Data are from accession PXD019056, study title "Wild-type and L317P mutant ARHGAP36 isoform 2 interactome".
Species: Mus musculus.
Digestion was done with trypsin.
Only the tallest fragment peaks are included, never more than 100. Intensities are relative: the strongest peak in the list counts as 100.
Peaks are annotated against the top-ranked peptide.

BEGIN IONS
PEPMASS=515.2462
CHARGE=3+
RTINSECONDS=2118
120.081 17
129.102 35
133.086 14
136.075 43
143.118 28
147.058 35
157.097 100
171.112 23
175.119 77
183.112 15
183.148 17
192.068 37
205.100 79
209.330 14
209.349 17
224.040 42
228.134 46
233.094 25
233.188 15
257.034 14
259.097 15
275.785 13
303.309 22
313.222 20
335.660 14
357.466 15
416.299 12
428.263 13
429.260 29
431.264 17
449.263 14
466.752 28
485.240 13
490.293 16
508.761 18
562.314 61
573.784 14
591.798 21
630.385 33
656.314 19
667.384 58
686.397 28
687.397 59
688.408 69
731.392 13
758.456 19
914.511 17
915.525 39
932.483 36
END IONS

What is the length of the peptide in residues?
12 amino acid residues.

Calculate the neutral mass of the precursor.
Subtract 1.00728 from the m/z and multiply the result by 3: 1542.717 Da.

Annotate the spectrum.
175.119: y1, 416.299: y3, 630.385: y5, 758.456: y6, 932.483: y7, 466.752: y7^2+, 591.798: y9^2+, 656.314: y10^2+, 233.094: b2, 205.100: a2, 136.075: imm(Y)

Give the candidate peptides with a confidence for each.
TMESYC(pam)QDVLKR (confident)

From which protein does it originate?
Guanine nucleotide-binding protein-like 3-like protein (Gnl3l, Q6PGG6), residues 77 to 88.

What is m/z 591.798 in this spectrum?
What appears at m/z 591.798 is y9^2+, namely the last 9 residues (SYCQDVLKR), charge 2+.

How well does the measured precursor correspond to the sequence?
Calculation gives m/z 515.2463, hence an error of -0.2 ppm.

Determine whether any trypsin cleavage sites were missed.
1; cleavage was missed after K11.